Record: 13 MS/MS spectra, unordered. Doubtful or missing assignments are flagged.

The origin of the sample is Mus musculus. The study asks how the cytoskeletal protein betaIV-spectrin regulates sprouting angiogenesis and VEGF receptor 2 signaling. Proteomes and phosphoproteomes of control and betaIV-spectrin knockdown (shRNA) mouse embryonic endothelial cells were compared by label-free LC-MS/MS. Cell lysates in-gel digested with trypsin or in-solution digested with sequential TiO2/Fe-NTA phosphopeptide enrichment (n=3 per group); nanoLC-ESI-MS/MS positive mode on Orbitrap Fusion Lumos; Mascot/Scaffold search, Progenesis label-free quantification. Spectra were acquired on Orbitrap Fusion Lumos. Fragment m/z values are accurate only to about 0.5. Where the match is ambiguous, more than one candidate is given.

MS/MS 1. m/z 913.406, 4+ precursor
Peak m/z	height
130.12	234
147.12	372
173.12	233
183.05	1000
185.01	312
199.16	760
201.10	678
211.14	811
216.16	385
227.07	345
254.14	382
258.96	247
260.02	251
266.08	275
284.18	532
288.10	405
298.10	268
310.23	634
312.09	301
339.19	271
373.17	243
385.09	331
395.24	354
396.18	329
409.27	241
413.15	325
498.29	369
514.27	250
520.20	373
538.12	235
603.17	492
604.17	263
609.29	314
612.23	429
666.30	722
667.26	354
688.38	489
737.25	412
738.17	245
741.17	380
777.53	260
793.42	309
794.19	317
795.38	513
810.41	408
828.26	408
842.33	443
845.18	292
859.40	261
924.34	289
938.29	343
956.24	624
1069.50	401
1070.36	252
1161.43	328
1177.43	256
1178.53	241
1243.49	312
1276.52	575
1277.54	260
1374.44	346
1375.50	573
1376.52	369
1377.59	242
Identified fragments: 147.12 [y1 +K], 284.18 [y2 +H], 413.15 [y3 +E], 609.29 [y5 +PV], 666.30 [y6 +G], 795.38 [y7 +E], 924.34 [y8 +E], 520.20 [y9 2+ +D], 201.10 [b2 +EA], 288.10 [b3 +S], 385.09 [b4 +P], 1243.49 [b13], 130.12 [y1-NH3], 266.08 [y2-H2O], 183.05 [b2-H2O], 173.12 [a2], 667.26 [y6 13C]
Sequence: EASPPGGSSEESQLLISAEPIVVS(ph)S(ph)DEEGPVEHK [very likely, 85%]; or anything else [long shot, 15%]
Bonds covered: 12 of 33

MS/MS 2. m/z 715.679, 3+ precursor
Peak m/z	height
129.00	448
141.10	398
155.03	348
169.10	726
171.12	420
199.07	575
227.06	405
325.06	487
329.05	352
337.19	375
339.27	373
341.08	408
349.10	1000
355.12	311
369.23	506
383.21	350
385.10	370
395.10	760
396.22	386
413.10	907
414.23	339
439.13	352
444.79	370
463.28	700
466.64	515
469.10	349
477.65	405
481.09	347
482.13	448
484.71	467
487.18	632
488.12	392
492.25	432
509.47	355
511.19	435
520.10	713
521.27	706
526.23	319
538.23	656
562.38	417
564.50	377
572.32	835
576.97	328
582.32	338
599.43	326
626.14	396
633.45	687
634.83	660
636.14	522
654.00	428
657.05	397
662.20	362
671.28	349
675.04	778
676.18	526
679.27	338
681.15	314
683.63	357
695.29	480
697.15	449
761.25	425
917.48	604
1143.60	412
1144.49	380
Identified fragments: 349.10 [y3 +TTK], 463.28 [y4 +N], 562.38 [y5 +V], 633.45 [y6 +A], 761.25 [y7 +Q], 917.48 [y9 +GV], 1143.60 [y11 +PE], 572.32 [y11 2+], 671.28 [y13 2+ +PT], 636.14 [b6], 538.23 [b6-H3PO4], 341.08 [a3]
Sequence: NSS(ph)PAVPAPTPEGVQAVNTTK [likely, 70%]; or NS(ph)SPAVPAPTPEGVQAVNTTK [long shot, 25%]
Localization is not certain.

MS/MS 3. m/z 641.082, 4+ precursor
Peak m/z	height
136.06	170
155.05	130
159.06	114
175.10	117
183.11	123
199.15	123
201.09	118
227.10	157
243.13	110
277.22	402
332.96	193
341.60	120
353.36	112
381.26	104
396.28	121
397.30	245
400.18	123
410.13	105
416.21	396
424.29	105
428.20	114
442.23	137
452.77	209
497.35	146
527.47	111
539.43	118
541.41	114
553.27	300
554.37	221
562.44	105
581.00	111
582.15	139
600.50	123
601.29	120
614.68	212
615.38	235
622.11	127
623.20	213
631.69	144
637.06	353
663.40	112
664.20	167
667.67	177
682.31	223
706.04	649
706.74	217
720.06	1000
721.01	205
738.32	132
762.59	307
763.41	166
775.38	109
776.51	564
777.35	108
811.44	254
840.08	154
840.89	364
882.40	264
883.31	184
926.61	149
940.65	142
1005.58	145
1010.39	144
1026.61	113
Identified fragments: 175.10 [y1 +R], 416.21 [y4 +GLA], 553.27 [y5 +H], 277.22 [y5 2+], 682.31 [y6 +E], 341.60 [y6 2+], 811.44 [y7 +E], 882.40 [y8 +A], 1010.39 [y9 +Q], 562.44 [y10 2+ +L], 667.67 [y12 2+ +PL], 663.40 [b13 2+], 720.06 [b14 2+ +L], 776.51 [b15 2+ +L], 840.89 [b16 2+ +Q], 940.65 [b18 2+ +AE], 155.05 [b2-H3PO4], 614.68 [b12 2+ or b13-H3PO4 2+], 883.31 [y8 13C]
Sequence: AT(ph)QVEPLLPAGAPLLQAEEHGLAR [near certain, 99%]
Bonds covered: 10 of 23

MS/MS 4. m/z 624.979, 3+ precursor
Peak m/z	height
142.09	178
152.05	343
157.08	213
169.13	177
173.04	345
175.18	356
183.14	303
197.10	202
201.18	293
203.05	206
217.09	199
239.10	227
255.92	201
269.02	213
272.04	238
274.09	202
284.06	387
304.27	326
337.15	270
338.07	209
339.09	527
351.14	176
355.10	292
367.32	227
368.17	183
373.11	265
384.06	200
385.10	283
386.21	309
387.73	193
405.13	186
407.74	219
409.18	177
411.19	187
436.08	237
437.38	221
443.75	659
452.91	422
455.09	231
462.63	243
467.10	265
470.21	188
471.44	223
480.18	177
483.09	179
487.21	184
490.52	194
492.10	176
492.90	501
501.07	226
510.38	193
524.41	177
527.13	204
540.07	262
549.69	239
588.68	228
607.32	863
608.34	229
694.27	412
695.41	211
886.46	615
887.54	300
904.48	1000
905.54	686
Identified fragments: 175.18 [y1 +R], 274.09 [y2 +V], 373.11 [y3 +V], 510.38 [y4 +H], 607.32 [y5 +P], 304.27 [y5 2+], 694.27 [y6 +S], 904.48 [y8 +PL], 452.91 [y8 2+], 203.05 [b2 +SD], 157.08 [y1-H2O], 272.04 [b3-H3PO4], 608.34 [y5 13C], 695.41 [y6 13C], 905.54 [y8 13C]
Sequence: SDS(ph)QASLTVPLSPHVVR [toss-up, 50%]; or SDSQAS(ph)LTVPLSPHVVR [long shot, 25%]; or SDSQASLT(ph)VPLSPHVVR [long shot, 10%]; or S(ph)DSQASLTVPLSPHVVR [long shot, 5%]
Localization is not certain.

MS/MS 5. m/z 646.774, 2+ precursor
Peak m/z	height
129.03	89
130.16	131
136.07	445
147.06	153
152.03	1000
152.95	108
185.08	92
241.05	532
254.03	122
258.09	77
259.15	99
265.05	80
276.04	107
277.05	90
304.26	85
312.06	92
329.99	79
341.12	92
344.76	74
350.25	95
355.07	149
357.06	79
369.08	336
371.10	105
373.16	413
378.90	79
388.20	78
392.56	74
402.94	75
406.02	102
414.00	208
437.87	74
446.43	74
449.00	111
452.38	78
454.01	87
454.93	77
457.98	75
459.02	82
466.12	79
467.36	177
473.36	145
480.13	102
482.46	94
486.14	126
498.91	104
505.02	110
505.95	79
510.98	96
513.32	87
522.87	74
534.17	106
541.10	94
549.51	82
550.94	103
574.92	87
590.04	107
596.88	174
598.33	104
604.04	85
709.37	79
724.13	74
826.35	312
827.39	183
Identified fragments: 147.06 [y1 +K], 276.04 [y2 +E], 373.16 [y3 +P], 486.14 [y4 +L], 826.35 [y8], 185.08 [b2 +SP], 129.03 [y1-H2O], 258.09 [y2-H2O], 254.03 [b3-H3PO4], 369.08 [b4-H3PO4], 449.00 [b4-H2O], 466.12 [b5-H3PO4], 709.37 [b8-H3PO4], 827.39 [y8 13C]
Sequence: SPS(ph)DPGGELPEK [toss-up, 55%]; or S(ph)PSDPGGELPEK [toss-up, 45%]
Localization is not certain.

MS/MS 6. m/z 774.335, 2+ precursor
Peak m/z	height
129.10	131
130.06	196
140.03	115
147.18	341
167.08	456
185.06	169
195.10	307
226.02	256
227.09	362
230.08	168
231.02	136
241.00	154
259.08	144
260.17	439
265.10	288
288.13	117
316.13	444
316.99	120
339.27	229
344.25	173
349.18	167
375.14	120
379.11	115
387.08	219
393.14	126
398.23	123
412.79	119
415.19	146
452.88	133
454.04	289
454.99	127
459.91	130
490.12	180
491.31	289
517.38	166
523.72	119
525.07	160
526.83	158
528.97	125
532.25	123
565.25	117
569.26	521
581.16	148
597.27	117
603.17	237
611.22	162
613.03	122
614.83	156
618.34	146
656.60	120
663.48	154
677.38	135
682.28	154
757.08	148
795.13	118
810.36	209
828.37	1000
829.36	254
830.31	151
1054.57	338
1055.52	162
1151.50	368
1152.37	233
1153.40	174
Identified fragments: 147.18 [y1 +K], 260.17 [y2 +I], 375.14 [y3 +D], 490.12 [y4 +D], 603.17 [y5 +L], 828.37 [y7 +PQ], 1054.57 [y9 +PE], 230.08 [b2 +DN], 129.10 [y1-H2O], 130.06 [y1-NH3], 810.36 [y7-H2O], 611.22 [y10 2+ or y11-H3PO4 2+], 829.36 [y7 13C], 1055.52 [y9 13C]
Sequence: DNPS(ph)PEPQLDDIK [near certain, 99%]
Bonds covered: 8 of 12

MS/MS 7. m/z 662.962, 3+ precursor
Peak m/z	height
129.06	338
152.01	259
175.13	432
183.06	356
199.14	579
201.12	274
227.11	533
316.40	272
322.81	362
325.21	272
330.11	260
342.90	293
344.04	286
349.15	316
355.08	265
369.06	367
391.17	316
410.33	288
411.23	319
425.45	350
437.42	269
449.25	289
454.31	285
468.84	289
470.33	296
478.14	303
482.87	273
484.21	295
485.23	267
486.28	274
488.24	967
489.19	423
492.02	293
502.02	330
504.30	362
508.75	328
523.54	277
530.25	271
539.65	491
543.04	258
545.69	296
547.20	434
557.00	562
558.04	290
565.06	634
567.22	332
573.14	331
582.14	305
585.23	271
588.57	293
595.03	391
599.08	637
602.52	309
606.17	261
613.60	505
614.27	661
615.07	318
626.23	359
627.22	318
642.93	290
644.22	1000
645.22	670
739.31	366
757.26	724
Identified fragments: none
Sequence: unknown

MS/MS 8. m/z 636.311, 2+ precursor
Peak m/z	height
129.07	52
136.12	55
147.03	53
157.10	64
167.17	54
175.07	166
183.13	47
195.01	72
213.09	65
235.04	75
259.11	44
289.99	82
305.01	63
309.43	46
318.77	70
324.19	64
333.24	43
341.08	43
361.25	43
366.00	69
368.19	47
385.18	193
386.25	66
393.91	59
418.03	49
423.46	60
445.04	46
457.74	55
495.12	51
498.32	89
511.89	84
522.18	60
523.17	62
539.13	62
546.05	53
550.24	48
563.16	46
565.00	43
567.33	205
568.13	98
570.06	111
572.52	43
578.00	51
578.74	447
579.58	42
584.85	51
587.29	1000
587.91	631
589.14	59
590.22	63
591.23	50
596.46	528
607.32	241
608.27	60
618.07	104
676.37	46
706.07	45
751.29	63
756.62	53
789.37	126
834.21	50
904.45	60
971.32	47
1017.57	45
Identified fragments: 175.07 [y1 +R], 607.32 [y5], 385.18 [b3 +RID], 498.32 [b4 +I], 157.10 [y1-H2O], 590.22 [y5-NH3], 676.37 [y6-H3PO4], 789.37 [y7-H3PO4], 904.45 [y8-H3PO4], 1017.57 [y9-H3PO4], 368.19 [b3-NH3], 567.33 [b5-H3PO4], 751.29 [b7-H3PO4], 129.07 [a1], 587.29 [precursor-H3PO4 2+], 386.25 [b3 13C], 568.13 [b5-H3PO4 13C], 608.27 [y5 13C]
Sequence: RIDIS(ph)PSTFR [near certain, 98%]
Bonds covered: 4 of 9

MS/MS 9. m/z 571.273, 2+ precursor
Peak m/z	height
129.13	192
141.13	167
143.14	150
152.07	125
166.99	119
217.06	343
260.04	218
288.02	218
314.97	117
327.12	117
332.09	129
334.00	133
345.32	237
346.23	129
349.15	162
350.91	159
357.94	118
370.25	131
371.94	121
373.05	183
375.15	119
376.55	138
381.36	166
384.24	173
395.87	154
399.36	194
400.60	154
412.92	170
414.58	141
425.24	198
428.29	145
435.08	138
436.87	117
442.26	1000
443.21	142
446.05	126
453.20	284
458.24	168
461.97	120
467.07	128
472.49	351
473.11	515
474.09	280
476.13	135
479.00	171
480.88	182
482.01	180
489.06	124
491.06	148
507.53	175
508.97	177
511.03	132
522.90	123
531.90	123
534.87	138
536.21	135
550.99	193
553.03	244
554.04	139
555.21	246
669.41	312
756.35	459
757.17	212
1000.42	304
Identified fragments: 345.32 [y3 +GLR], 442.26 [y4 +P], 555.21 [y5 +L], 669.41 [y6 +N], 756.35 [y7 +S], 473.11 [b4], 327.12 [y3-H2O], 425.24 [y4-NH3], 141.13 [b2-H3PO4], 375.15 [b4-H3PO4], 489.06 [b5-H3PO4], 357.94 [a3], 288.02 [b3-H3PO4 or y2], 443.21 [y4 13C], 757.17 [y7 13C]
Sequence: AS(ph)FSNLPGLR [very likely, 95%]; or ASFS(ph)NLPGLR [long shot, 5%]
Localization is not certain.
Bonds covered: 5 of 9

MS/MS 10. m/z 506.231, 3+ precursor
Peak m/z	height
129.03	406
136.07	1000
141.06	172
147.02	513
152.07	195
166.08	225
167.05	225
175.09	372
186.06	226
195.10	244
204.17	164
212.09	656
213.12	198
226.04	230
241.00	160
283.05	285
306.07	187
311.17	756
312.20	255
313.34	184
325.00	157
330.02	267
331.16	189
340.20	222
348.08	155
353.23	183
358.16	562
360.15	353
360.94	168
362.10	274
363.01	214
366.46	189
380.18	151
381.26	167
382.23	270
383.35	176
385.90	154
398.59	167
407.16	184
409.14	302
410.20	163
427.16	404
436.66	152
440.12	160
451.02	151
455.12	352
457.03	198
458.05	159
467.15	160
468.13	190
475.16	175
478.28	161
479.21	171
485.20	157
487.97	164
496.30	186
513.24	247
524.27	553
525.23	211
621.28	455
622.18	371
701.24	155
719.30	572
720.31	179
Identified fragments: 204.17 [y2 +GK], 358.16 [y4 +PG], 622.18 [y6 +PS(ph)], 719.30 [y7 +P], 360.15 [y7 2+], 175.09 [b2 +SS], 485.20 [b5 +PNV], 129.03 [y1-H2O], 186.06 [y2-H2O], 340.20 [y4-H2O], 427.16 [y5-H3PO4], 524.27 [y6-H3PO4], 311.17 [y7-H3PO4 2+], 467.15 [b5-H2O], 147.02 [y1 or a2], 720.31 [y7 13C]
Sequence: SSPNVANQPPS(ph)PGGK [near certain, 99%]
Bonds covered: 6 of 14

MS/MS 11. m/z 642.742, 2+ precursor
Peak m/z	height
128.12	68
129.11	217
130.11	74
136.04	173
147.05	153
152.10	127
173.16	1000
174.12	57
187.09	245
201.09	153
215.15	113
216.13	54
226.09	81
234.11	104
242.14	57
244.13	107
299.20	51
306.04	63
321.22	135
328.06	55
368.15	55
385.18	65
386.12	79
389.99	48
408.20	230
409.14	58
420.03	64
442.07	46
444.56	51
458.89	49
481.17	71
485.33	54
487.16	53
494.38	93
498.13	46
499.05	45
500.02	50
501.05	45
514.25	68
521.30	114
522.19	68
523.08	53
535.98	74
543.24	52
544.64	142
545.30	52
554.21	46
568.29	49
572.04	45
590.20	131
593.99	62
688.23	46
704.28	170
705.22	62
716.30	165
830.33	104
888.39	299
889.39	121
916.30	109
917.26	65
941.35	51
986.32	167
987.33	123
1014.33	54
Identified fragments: 147.05 [y1 +K], 234.11 [y2 +S], 321.22 [y3 +S], 408.20 [y4 +S], 521.30 [y5 +L], 688.23 [y6 +S(ph)], 201.09 [b2 +TV], 368.15 [b3 +S(ph)], 129.11 [y1-H2O], 590.20 [y6-H3PO4], 704.28 [y7-H3PO4], 986.32 [y9-H3PO4], 385.18 [b4-H3PO4], 173.16 [a2], 409.14 [y4 13C], 705.22 [y7-H3PO4 13C], 987.33 [y9-H3PO4 13C]
Sequence: TVS(ph)DNS(ph)LSSSK [very likely, 95%]
Bonds covered: 8 of 10

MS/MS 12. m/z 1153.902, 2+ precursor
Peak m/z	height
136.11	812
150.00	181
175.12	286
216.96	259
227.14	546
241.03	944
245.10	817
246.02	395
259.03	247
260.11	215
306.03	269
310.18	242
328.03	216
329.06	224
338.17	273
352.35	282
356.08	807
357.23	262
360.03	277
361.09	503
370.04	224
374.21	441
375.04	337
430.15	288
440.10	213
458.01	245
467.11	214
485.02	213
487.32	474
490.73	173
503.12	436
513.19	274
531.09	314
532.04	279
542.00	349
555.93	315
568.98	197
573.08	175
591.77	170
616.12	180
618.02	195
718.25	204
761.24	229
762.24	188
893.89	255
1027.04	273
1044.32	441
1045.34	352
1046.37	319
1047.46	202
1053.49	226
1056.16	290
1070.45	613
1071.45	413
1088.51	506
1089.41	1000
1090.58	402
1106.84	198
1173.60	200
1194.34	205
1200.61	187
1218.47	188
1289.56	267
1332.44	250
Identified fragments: none
Sequence: not identified

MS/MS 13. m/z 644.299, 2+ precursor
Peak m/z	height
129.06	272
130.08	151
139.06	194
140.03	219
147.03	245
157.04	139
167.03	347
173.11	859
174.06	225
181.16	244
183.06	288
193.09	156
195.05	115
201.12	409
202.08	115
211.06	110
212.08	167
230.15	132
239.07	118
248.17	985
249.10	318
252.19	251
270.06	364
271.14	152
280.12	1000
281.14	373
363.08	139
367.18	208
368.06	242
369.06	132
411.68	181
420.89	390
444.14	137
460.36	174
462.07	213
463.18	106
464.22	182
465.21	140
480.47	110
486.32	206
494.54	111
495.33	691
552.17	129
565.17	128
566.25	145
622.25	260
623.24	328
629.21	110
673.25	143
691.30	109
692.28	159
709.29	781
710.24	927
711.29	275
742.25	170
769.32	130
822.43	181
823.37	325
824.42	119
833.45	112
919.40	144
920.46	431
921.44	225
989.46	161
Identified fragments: none
Sequence: unknown